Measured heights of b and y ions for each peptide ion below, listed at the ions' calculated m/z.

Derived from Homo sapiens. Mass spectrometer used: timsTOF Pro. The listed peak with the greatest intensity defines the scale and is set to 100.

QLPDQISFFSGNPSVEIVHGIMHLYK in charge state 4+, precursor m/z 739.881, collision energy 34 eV
242.150 56 b(2)
310.176 66 y(2)
339.203 30 b(3)
423.260 54 y(3)
454.230 87 b(4)
499.766 30 y(8)++
560.319 28 y(4)
582.288 74 b(5)
670.363 42 y(11)++
691.360 46 y(5)
695.372 47 b(6)
719.897 7 y(12)++
763.413 97 y(13)++
782.404 80 b(7)
804.444 43 y(6)
811.940 76 y(14)++
861.465 8 y(7)
868.961 36 y(15)++
897.472 100 y(16)++
929.473 50 b(8)
940.988 64 y(17)++
998.524 17 y(8)
1014.522 58 y(18)++
1076.541 24 b(9)
1097.592 50 y(9)
1131.572 17 y(20)++
1210.677 34 y(10)
1339.719 34 y(11)
1622.872 34 y(14)

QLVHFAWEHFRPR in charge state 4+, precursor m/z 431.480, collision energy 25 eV
272.172 12 y(2)
348.695 32 b(6)++
356.704 89 y(5)++
421.225 47 y(6)++
514.265 34 y(7)++
549.783 100 y(8)++
575.341 14 y(4)
623.317 80 y(9)++
625.346 21 b(5)
691.847 52 y(10)++
696.383 29 b(6)
712.400 16 y(5)
841.443 5 y(6)
1027.522 5 y(7)
1098.559 25 y(8)

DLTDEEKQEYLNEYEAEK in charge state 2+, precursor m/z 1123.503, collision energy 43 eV
276.155 100 y(2)
347.193 100 y(3)
445.193 68 b(4)
476.235 53 y(4)
574.235 70 b(5)
639.298 73 y(5)
703.278 61 b(6)
768.341 72 y(6)
831.373 58 b(7)
882.384 85 y(7)
959.432 57 b(8)
995.468 27 y(8)
1088.474 15 b(9)
1158.531 76 y(9)
1251.538 30 b(10)
1287.574 16 y(10)
1415.633 49 y(11)
1607.707 85 b(13)

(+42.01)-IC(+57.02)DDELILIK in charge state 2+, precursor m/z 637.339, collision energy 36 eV
260.197 25 y(2)
316.133 53 b(2)
373.281 35 y(3)
431.159 24 b(3)
486.365 21 y(4)
546.186 25 b(4)
599.449 10 y(5)
675.229 100 b(5)
728.492 22 y(6)
788.313 52 b(6)
843.519 25 y(7)
901.397 22 b(7)
958.546 44 y(8)
1118.576 33 y(9)

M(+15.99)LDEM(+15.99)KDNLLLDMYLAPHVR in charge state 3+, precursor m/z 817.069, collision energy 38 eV
261.127 30 b(2)
376.154 54 b(3)
508.299 100 y(4)
561.744 98 b(9)++
579.336 82 y(5)
618.286 58 b(10)++
652.232 41 b(5)
692.420 50 y(6)
732.341 48 b(12)++
797.862 59 b(13)++
835.440 39 y(14)++
855.484 39 y(7)
879.393 52 b(14)++
1009.396 29 b(8)
1101.551 19 y(9)
1122.481 12 b(9)
1235.565 43 b(10)

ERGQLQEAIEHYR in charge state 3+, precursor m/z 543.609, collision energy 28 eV
286.151 26 b(2)
338.182 22 y(2)
359.188 29 y(5)++
421.212 100 b(7)++
456.730 34 b(8)++
471.231 27 b(4)
475.241 31 y(3)
579.799 22 y(9)++
584.315 61 b(5)
604.284 11 y(4)
712.374 5 b(6)
717.368 18 y(5)
788.405 43 y(6)
841.416 10 b(7)
917.448 14 y(7)

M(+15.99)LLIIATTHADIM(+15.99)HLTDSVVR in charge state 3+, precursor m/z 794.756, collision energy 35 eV
261.127 47 b(2)
373.256 43 y(3)
374.211 100 b(3)
460.288 68 y(4)
463.756 31 y(8)++
487.295 65 b(4)
537.274 42 y(9)++
575.315 31 y(5)
593.816 23 y(10)++
598.821 11 b(11)++
600.379 11 b(5)
651.330 20 y(11)++
655.363 36 b(12)++
671.416 21 b(6)
676.362 40 y(6)
686.848 17 y(12)++
755.378 21 y(13)++
772.464 19 b(7)
789.446 41 y(7)
797.410 32 b(14)++
805.901 32 y(14)++
856.425 57 y(15)++
891.944 50 y(16)++
926.505 17 y(8)
948.486 45 y(17)++
961.989 18 b(17)++
1005.028 61 y(18)++
1005.505 27 b(18)++
1010.570 4 b(9)
1061.570 25 y(19)++
1073.541 5 y(9)
1081.607 27 b(10)
1118.112 30 y(20)++
1186.625 12 y(10)
1196.634 16 b(11)
1301.652 9 y(11)

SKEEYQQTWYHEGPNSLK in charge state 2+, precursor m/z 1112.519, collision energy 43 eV
347.229 41 y(3)
558.325 35 y(5)
615.346 33 y(6)
637.283 54 b(5)
744.389 100 y(7)
765.341 83 b(6)
1044.511 55 y(9)
1331.638 79 y(11)
1343.590 23 b(10)

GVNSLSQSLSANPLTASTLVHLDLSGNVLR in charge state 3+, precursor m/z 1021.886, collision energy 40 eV
358.172 51 b(4)
471.256 100 b(5)
558.288 75 b(6)
558.336 39 y(5)
611.849 66 y(11)++
645.368 31 y(6)
686.347 42 b(7)
718.915 79 y(13)++
773.379 78 b(8)
797.949 34 y(15)++
873.479 19 y(8)
886.463 34 b(9)
953.541 36 y(18)++
973.495 42 b(10)
1010.563 91 y(19)++
1044.532 9 b(11)
1046.081 59 y(20)++
1089.598 59 y(21)++
1146.140 74 y(22)++
1153.603 22 b(23)++
1158.575 58 b(12)
1189.656 34 y(23)++
1222.690 33 y(11)
1253.661 43 b(25)++
1253.685 57 y(24)++
1297.201 47 y(25)++
1523.854 22 y(14)